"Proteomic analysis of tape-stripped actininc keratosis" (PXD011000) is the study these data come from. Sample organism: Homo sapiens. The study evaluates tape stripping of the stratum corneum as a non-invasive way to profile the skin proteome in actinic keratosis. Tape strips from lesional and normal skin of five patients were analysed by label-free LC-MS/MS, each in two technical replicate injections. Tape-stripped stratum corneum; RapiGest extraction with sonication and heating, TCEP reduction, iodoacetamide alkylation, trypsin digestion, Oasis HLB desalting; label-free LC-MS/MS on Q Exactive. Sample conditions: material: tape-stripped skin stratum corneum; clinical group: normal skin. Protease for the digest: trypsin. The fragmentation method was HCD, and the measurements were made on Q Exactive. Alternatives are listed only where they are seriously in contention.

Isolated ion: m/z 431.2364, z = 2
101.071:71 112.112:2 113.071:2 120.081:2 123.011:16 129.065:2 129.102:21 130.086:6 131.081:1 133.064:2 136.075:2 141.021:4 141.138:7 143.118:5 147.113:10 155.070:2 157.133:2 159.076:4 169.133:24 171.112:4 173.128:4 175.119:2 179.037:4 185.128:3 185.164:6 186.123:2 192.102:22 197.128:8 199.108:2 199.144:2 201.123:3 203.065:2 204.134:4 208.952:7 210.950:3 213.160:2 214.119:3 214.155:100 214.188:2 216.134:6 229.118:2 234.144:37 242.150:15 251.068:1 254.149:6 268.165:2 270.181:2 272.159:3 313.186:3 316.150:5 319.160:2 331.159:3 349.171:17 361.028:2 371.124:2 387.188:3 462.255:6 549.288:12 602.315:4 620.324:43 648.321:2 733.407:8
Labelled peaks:
214.16,a_2
101.07,a_1
620.32,y_6
234.14,y_2
129.10,y_1-H2O
349.17,y_3
242.15,b_2
549.29,y_5
147.11,y_1
733.41,y_7
216.13,y_2-H2O
130.09,y_1-NH3
462.26,y_4
254.15,internal-LAS-H2O
316.15,internal-SID
602.32,y_6-H2O
173.13,internal-SI-CO
159.08,internal-AS
272.16,internal-LAS
331.16,y_3-H2O
201.12,internal-SI
387.19,internal-ASID
185.13,internal-LA
313.19,b_3
157.13,internal-LA-CO
229.12,internal-ID
129.07,b_1
203.07,internal-DS
131.08,internal-AS-CO
Sequences that fit:
1. (+57.02)-ALASIDSK | probable
Modifications: carbamidomethylation on the N-terminus
Share of listed intensity explained: 72%
Cleavages seen: 7 of 7
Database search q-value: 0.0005
Source protein: Vinculin (VCL, P18206)
Precursor neutral mass: 860.458 Da